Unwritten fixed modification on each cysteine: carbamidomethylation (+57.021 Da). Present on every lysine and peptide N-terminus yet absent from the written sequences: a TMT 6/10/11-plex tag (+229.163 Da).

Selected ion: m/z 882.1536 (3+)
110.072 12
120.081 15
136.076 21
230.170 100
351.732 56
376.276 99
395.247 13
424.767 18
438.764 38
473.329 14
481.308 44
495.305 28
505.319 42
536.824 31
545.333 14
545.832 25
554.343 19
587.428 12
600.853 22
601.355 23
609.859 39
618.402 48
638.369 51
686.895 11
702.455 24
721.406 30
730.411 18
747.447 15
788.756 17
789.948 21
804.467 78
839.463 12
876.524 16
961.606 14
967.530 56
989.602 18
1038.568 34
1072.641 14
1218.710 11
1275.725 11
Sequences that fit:
  KDSSITQGPSFAYGELEK [firm]
Mods: only the fixed ones
Elemental formula: C110[13C]12H193N24[15N]3O37
Monoisotopic mass: 2643.4364 Da
Matched intensity: 86%
Bonds covered: 17 of 17
Protein's organism: Mus musculus
Neutral mass: 2643.439 Da
Fragment ions:
110.072 12 unassigned
120.081 15 immonium F
136.076 21 immonium Y
230.170 100 tag ion
351.732 56 b2++
376.276 99 y1
395.247 13 b3++
424.767 18 unassigned
438.764 38 b4++
473.329 14 unassigned
481.308 44 unassigned
495.305 28 b5++
505.319 42 y2
536.824 31 b6-H2O++
545.333 14 unassigned
545.832 25 b6++
554.343 19 unassigned
587.428 12 b1
600.853 22 b7-H2O++
601.355 23 b7-H2O++ iso1
609.859 39 b7++
618.402 48 y3
638.369 51 b8++
686.895 11 b9++
702.455 24 b2
721.406 30 b10-H2O++
730.411 18 b10++
747.447 15 y4
788.756 17 unassigned
789.948 21 unassigned
804.467 78 y5
839.463 12 b12++
876.524 16 b4
961.606 14 a5
967.530 56 y6
989.602 18 b5
1038.568 34 y7
1072.641 14 b6-H2O
1218.710 11 b7
1275.725 11 b8

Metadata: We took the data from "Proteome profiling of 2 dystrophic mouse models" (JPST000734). The sample comes from Mus musculus. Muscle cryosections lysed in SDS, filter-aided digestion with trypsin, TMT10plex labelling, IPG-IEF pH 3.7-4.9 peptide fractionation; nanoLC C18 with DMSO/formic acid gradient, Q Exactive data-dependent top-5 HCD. Recorded for this sample: strain: C57BL/6 background; material: tibialis anterior muscle; health: mixed: healthy and Duchenne muscular dystrophy models; time: 16 weeks of age; multiplexed genotypes: wild type, mdx, mdx52 (3 mice each); fraction: IEF fraction 67. The digest was prepared with trypsin. The mass spectrometer used was Q Exactive, with HCD as the fragmentation method.